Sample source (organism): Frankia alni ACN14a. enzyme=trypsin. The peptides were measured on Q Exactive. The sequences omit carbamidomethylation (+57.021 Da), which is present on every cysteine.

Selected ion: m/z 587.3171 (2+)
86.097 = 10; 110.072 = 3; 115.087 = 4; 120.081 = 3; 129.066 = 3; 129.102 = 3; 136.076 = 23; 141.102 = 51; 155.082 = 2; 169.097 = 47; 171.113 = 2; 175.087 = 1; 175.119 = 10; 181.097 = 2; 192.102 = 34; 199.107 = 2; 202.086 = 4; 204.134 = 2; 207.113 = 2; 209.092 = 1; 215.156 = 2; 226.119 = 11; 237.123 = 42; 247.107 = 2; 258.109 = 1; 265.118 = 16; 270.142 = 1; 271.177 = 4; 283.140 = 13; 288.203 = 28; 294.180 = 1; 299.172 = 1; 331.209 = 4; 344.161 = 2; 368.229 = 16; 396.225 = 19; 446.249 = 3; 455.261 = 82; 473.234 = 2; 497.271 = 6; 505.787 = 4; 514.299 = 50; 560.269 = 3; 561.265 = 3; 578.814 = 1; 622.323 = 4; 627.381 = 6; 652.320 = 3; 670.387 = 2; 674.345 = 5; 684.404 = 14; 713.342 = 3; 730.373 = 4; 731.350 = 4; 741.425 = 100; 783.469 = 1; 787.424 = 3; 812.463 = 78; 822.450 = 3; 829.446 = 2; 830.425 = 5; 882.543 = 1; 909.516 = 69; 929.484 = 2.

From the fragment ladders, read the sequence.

The precursor appears at m/z 587.3171 with charge 2+; its neutral mass is 1172.620 Da.

y series (read from the C-terminus; start 19.018, water plus a proton):
y1 175.119: +156.101 = R
y2 288.203: +113.084 = L/I
y4 514.299: +226.096 = a gap (could be E + P, in either order)
y5 627.381: +113.082 = L/I
y6 684.404: +57.023 = G
y7 741.425: +57.021 = G
y8 812.463: +71.038 = A
y9 909.516: +97.053 = P
Remainder from the last y ion to MH+: 264.11 = a gap (could be T + Y, in either order)

Combined: (264.11 Da)PAGGL(226.096 Da)LR. These steps give only the mass of each gap. L is written for L/I.

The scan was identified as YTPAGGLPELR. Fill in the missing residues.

- YT: calculated 264.111, observed 264.11
- PE: calculated 226.095, observed 226.096
Peptide mass: 1172.619 Da (calculated).

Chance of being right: 99%
Marked peaks: 86.097 L/I immonium, 129.066 internal AG, 136.076 Y immonium, 141.102 internal PA-CO, 169.097 internal PA, 171.113 internal GL, 175.119 y1, 181.097 internal TP-H2O, 199.107 internal TP, 226.119 internal PAG, 237.123 a2, 247.107 b2-H2O, 265.118 b2, 270.142 internal TPA, 271.177 y2-NH3, 283.140 internal PAGG, 288.203 y2, 299.172 internal AGGL, 344.161 b3-H2O, 396.225 internal PAGGL, 455.261 y9^2, 497.271 y4-NH3, 505.787 y10^2, 514.299 y4, 627.381 y5, 684.404 y6, 741.425 y7, 812.463 y8, 909.516 y9